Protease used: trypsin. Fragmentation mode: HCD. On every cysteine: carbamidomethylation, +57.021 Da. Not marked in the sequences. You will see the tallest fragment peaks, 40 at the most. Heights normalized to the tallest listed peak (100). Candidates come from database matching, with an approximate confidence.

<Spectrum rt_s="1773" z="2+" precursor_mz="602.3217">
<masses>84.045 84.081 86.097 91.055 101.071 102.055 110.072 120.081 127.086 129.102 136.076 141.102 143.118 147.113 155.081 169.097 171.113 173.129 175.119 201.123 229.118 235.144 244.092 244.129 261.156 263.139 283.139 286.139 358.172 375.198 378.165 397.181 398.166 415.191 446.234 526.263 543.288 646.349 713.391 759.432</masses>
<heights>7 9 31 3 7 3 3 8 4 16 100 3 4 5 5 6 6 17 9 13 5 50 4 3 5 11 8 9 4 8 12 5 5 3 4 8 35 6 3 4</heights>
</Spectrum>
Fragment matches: 84.081 imm(K-NH3), 86.097 imm(L/I), 129.102 y1-H2O, 136.076 imm(Y), 141.102 internal PA-CO, 143.118 internal IG-CO, 147.113 y1, 169.097 internal PA, 171.113 internal IG, 201.123 internal DI-CO, 229.118 internal DI, 235.144 a2, 244.129 y2-NH3, 261.156 y2, 263.139 b2, 283.139 internal PAN, 286.139 internal DIG, 358.172 y3-NH3, 375.198 y3, 378.165 b3, 397.181 internal PANN, 446.234 y4, 526.263 y5-NH3, 543.288 y5, 713.391 y7
Match: YVDIGIPANNK, 0.99
Explained intensity: 80% | Bond coverage: 8 of 10 | Neutral mass: 1202.629 Da | Residues the ladder does not order: Y1-V2, G5-I6